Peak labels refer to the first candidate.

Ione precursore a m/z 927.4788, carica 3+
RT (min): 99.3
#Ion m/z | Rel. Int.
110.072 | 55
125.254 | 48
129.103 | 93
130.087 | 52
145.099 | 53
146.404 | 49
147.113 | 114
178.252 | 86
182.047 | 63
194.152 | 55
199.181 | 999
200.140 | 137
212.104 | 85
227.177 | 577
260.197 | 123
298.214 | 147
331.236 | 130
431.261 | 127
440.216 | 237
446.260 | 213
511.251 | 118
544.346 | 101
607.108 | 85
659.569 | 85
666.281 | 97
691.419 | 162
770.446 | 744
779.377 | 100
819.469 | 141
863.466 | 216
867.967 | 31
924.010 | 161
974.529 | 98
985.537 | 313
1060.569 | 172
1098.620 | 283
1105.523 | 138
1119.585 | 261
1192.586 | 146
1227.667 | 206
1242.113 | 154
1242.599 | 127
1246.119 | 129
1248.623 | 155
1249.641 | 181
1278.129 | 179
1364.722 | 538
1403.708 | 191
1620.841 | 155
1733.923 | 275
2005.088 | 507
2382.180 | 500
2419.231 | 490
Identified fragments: immonium H (110.072), y1-H2O (129.103), y1-NH3 (130.087), y1 (147.113), a2 (199.181), internal PN (212.104), b2 (227.177), y2 (260.197), b3 (298.214), y3 (331.236), internal PNID (440.216), y4 (446.260), internal PNIDA (511.251), y7 (770.446), y17^2 (924.010), y18^2 (974.529), y9 (985.537), y10 (1098.620), y11 (1227.667), y23^2 (1242.113), y12 (1364.722), y15 (1620.841), y16 (1733.923), y19 (2005.088), y22 (2382.180), y23-CH4SO (2419.231)
Ranked matches:
1) LIATDM(ox)DGTLLNAAHEISQPNIDAIK, 0.99
Modified residues: oxidation on M6; Chemical formula: C119H198N32O42S; Monoisotopic mass: 2779.4062 Da; Mass error: +3.0 ppm; Backbone bonds with an ion: 17 of 25; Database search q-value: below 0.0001

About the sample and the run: The sample was prepared from Staphylococcus aureus. The protein sample was treated with trypsin for digestion. Run on Orbitrap Fusion Lumos.